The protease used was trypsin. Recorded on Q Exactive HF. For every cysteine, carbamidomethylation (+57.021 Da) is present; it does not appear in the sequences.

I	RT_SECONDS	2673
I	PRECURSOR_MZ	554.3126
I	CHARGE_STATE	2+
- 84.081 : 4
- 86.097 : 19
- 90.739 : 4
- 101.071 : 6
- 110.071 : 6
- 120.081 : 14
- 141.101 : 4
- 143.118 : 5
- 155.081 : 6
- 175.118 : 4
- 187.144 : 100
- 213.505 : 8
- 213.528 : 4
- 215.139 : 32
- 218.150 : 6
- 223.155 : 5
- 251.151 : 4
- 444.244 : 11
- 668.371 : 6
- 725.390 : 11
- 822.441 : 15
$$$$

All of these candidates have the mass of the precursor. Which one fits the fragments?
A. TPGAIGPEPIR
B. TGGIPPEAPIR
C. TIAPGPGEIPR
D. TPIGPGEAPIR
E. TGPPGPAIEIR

Option: C; peptide: TIAPGPGEIPR.

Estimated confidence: very high
Peak labels: 86.097 = L/I immonium, 155.081 = int. PG, 175.118 = y1, 187.144 = a2, 215.139 = b2, 668.371 = y6, 725.390 = y7, 822.441 = y8